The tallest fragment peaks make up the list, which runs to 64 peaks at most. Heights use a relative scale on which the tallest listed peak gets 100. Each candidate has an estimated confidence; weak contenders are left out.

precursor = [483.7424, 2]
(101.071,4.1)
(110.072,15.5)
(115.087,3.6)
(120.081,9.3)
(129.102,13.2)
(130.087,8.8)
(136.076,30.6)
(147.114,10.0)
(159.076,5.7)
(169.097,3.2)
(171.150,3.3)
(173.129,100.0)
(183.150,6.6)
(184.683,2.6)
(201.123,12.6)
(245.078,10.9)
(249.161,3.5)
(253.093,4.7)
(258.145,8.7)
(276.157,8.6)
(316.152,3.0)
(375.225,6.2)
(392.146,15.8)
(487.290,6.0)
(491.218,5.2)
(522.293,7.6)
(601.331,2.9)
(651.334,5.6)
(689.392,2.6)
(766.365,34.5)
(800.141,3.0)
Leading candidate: SLDEFVEK
Confidence in the match: 0.99
Other contenders: none close
PTMs: none
Chemical formula: C43H67N9O16
Calculated mass: 965.4706 Da
Explained intensity: 73%
Observed mass: 965.470 Da
Residues the ladder does not order: S1-L2
Fragment assignments: 120.081 (imm. F) | 129.102 (y1-H2O) | 130.087 (y1-NH3) | 147.114 (y1) | 173.129 (a2) | 201.123 (b2) | 245.078 (int DE) | 258.145 (y2-H2O) | 276.157 (y2) | 316.152 (b3) | 375.225 (y3) | 392.146 (int DEF) | 491.218 (int DEFV) | 522.293 (y4) | 651.334 (y5) | 766.365 (y6)

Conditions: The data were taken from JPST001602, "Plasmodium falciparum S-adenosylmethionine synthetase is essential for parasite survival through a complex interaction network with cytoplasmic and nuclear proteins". The digesting enzyme was trypsin. Peptide fragmentation: HCD.